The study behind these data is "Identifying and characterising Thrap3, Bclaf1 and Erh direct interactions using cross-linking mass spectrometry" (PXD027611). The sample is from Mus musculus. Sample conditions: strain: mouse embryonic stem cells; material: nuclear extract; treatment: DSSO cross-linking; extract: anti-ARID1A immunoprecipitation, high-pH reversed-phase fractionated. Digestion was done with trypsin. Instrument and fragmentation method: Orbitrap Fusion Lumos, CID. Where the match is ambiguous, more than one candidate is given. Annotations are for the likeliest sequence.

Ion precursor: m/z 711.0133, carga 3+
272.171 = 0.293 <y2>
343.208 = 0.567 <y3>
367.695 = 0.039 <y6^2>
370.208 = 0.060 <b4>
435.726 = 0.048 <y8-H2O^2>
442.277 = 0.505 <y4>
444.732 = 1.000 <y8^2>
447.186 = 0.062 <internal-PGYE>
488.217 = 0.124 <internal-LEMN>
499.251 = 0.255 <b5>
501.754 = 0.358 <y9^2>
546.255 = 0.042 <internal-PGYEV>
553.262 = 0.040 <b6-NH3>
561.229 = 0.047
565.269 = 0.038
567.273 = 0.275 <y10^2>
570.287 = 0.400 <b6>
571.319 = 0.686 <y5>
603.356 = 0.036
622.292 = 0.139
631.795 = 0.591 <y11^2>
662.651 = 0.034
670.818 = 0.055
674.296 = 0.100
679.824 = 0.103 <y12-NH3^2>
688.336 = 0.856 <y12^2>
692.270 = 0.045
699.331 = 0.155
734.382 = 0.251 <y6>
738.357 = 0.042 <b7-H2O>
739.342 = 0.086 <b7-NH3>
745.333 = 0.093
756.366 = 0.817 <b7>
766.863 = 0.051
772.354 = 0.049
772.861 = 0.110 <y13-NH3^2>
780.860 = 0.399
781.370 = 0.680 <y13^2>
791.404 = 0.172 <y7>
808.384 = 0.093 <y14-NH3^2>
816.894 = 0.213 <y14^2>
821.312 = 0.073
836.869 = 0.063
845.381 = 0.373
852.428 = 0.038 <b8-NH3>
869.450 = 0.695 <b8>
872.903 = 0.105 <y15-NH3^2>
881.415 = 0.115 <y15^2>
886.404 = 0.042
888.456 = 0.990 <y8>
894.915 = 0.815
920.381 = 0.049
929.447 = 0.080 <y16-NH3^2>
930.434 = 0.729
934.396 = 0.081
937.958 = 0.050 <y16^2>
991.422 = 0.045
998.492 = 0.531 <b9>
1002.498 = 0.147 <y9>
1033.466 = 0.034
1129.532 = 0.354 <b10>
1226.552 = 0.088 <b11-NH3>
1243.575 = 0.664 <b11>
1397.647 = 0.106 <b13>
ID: AGQLEAWLEMNPGYEVAPR 99%
Calculated mass: 2130.0204 Da
Intensity explained: 78%
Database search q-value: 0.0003
Protein match: SWI/SNF-related matrix-associated actin-dependent regulator of chromatin subfamily A member 4 (Smarca4, Q3TKT4)
Measured neutral mass: 2130.018 Da
Residues the ladder does not order: A1-Q3, P18-R19